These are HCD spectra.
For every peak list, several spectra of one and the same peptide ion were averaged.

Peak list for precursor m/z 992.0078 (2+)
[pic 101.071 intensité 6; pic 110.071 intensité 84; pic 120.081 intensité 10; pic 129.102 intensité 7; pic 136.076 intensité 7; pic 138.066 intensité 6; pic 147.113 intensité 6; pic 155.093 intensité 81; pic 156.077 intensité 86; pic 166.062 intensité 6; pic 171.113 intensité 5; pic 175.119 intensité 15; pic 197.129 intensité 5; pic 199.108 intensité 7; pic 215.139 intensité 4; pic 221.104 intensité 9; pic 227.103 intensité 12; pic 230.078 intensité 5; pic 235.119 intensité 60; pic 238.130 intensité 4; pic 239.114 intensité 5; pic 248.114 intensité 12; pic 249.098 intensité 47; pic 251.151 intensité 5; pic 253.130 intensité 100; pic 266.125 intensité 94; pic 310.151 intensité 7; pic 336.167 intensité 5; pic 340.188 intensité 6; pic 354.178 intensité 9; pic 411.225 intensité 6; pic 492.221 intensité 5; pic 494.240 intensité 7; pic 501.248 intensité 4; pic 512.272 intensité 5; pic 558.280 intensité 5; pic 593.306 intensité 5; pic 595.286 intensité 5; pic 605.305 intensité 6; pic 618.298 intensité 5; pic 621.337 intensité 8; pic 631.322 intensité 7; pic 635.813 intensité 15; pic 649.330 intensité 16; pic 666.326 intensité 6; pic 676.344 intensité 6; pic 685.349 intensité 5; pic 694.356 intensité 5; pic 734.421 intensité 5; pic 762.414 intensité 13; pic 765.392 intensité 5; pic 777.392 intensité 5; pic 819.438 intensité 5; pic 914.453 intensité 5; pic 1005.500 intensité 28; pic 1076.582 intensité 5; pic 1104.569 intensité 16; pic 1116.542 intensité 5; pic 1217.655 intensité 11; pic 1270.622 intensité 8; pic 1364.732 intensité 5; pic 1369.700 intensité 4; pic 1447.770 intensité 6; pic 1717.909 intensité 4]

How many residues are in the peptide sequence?
It contains 18 residues.

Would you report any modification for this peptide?
No reportable modification.

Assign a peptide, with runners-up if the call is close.
HQPEIATHLGADVIFTPH (0.99)

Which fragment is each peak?
156.077 y1 +H; 253.130 y2 +P; 354.178 y3 +T; 501.248 y4 +F; 1717.909 y16; 266.125 b2 +HQ; 492.221 b4 +PE; 605.305 b5 +I; 676.344 b6 +A; 777.392 b7 +T; 914.453 b8 +H; 1270.622 b12; 635.813 b12^2+; 1369.700 b13 +V; 685.349 b13^2+; 138.066 y1-H2O; 235.119 y2-H2O; 336.167 y3-H2O; 248.114 b2-H2O; 249.098 b2-NH3; 238.130 a2; 171.113 int(LG); 199.108 int(TP); 221.104 int(TH-H2O); 227.103 int(PE); 239.114 int(TH); 251.151 int(HL); 310.151 int(ATH); 340.188 int(PEI); 411.225 int(PEIA); 512.272 int(PEIAT); 649.330 int(PEIATH); 101.071 imm Q; 110.071 imm H; 120.081 imm F

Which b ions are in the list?
b2, b4, b5, b6, b7, b8, b12 and b13.

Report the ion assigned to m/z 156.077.
The signal at m/z 156.077 corresponds to y1, namely the last residue (H), charge 1+.

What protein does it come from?
N-acetyl-gamma-glutamyl-phosphate reductase (argC, P11446), residues 214 to 231.

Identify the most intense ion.
The peak at m/z 253.130 is y2: the last 2 residues (PH), charge 1+.